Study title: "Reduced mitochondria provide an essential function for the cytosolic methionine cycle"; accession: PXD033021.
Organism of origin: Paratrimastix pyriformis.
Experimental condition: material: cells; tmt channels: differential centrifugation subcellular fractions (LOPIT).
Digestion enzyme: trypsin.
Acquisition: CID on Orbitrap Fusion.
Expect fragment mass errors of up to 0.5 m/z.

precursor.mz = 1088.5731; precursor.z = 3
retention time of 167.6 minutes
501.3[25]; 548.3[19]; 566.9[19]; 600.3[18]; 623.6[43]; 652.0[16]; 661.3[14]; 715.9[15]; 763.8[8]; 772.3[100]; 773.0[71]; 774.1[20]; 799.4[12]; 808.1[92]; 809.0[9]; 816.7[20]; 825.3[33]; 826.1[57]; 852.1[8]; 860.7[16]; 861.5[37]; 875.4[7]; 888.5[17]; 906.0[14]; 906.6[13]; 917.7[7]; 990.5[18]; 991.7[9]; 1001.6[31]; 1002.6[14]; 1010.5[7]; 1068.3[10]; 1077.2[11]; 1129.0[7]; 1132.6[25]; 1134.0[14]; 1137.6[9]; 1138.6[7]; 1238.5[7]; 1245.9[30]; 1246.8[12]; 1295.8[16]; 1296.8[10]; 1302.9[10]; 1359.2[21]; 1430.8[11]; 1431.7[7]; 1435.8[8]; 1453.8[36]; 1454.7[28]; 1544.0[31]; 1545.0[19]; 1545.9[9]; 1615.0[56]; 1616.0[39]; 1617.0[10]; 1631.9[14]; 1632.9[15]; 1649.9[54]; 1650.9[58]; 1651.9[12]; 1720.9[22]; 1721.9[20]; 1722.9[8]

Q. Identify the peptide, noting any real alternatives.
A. (tmt)-LTGVSSNIMLGQIAPVGTGTFDTLLDEER, probability 0.99

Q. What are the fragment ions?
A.
b3	501.3
y4	548.3
b4	600.3
y5	661.3
b14^2	808.1
y15-H2O^2	816.7
y15^2	825.3
y16-H2O^2	852.1
y7	875.4
b7	888.5
b16^2	906.0
y17^2	917.7
y8	990.5
y8 13C	991.7
b8	1001.6
b8 13C	1002.6
y19^2	1010.5
b21-H2O^2	1129.0
b9	1132.6
y9	1137.6
y9 13C	1138.6
y10	1238.5
y11	1295.8
y11 13C	1296.8
b12	1430.8
b12 13C	1431.7
y13-H2O	1435.8
y13	1453.8
y13 13C	1454.7
b13	1544.0
b13 13C	1545.0
b14	1615.0
b14 13C	1616.0
y15	1649.9
y15 13C	1650.9
y16	1720.9
y16 13C	1721.9

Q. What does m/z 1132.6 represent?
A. Ion: b9. m/z: 1132.6. Corresponds to the first 9 residues (LTGVSSNIM), charge 1+.

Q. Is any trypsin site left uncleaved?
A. The peptide contains none.

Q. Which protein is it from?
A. DNA-directed RNA polymerase subunit (PAPYR_1390, A0ABQ8USU9), residues 1452 to 1480.

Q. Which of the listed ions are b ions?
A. b3, b4, b7, b8, b9, b12, b13, b14 and b16.